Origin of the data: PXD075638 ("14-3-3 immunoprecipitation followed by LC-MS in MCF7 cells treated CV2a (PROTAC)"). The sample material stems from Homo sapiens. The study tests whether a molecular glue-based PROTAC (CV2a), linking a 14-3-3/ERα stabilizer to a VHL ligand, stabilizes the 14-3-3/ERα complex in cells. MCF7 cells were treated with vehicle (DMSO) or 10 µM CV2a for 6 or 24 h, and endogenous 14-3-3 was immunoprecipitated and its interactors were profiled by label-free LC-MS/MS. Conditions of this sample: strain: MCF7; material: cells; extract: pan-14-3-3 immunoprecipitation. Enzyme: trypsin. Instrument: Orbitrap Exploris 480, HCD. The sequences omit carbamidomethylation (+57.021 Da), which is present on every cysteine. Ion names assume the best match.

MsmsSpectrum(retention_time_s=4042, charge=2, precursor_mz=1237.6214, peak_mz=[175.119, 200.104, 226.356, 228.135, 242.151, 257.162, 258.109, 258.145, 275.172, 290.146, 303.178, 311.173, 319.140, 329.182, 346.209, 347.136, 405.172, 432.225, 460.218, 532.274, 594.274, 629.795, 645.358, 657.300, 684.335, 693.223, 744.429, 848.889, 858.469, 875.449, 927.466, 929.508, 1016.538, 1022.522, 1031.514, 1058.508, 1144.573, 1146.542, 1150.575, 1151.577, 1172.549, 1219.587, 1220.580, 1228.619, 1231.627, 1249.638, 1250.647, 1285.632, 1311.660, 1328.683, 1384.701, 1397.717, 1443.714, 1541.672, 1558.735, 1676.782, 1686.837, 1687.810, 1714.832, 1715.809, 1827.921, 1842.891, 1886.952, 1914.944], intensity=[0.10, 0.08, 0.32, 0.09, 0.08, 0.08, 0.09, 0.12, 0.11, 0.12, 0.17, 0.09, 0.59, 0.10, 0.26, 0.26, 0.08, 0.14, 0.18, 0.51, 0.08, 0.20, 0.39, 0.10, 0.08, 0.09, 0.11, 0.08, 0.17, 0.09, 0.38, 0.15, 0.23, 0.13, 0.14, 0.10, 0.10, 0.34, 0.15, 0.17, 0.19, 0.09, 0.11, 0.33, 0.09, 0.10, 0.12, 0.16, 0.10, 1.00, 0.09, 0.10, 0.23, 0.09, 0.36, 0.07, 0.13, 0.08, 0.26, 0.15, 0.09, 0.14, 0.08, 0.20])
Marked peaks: y2 +QK 275.172; y3 +A 346.209; y5 +GE 532.274; y6 +L 645.358; y7 +V 744.429; y8 +N 858.469; y9 +A 929.508; y10 +S 1016.538; y12 +SQ 1231.627; y13 +P 1328.683; y14 +D 1443.714; y15 +D 1558.735; y16 +K[+27.9949] 1714.832; y17 +L 1827.921; y18 +S 1914.944; b3 +NGF 319.140; b4 +I 432.225; b9 1031.514; b10 +D 1146.542; y2-H2O 257.162; y2-NH3 258.145; y3-NH3 329.182; y13-NH3 1311.660; b12-NH3++ 657.300; p-H2O++ 1228.619; internal-AQ 200.104; internal-IQ 242.151; internal-GEA 258.109
Ranked matches:
  NGFIQSLK[+27.9949]DDPSQSANVLGEAQK: 65%
  NGFIQS[+27.9949]LKDDPSQSANVLGEAQK: 15%
  [+27.9949]-NGFIQSLKDDPSQSANVLGEAQK: 5%
Too few site-determining ions to place the modification firmly.
Neutral mass: 2473.228 Da